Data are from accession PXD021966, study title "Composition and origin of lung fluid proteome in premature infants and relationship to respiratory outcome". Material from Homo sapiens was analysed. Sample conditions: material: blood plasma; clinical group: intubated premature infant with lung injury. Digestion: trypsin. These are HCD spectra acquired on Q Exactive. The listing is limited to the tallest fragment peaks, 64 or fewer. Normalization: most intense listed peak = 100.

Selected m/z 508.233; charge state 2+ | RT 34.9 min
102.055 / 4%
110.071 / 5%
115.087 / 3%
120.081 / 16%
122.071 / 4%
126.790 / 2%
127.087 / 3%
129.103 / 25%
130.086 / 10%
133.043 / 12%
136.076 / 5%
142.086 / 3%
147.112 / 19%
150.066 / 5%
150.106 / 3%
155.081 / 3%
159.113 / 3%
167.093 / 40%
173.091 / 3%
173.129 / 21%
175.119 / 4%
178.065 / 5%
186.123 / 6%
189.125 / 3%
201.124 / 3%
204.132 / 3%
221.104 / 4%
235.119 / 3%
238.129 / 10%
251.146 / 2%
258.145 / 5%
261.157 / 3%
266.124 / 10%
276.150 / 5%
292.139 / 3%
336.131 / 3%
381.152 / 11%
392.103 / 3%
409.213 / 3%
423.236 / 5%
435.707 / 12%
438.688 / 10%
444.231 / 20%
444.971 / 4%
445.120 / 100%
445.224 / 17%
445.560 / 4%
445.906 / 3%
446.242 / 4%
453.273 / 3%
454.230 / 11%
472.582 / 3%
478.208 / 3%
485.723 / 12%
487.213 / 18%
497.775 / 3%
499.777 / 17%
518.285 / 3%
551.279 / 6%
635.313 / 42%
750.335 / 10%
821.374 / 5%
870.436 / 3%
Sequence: [+57.0215]-HADPDFTR (50%); H[+57.0215]ADPDFTR (35%)
The fragments leave the site open.
Protein match: Inter-alpha-trypsin inhibitor heavy chain H2 (ITIH2, P19823)
Position in protein: 574-581
Measured neutral mass: 1014.451 Da
Fragment assignments, taking the likeliest candidate: 110.071 -> Imm-H | 120.081 -> Imm-F | 167.093 -> a1+ | 175.119 -> y1+ | 238.129 -> a2+ | 266.124 -> b2+ | 381.152 -> b3+ | 423.236 -> y3+ | 478.208 -> b4+ | 635.313 -> y5+ | 750.335 -> y6+ | 821.374 -> y7+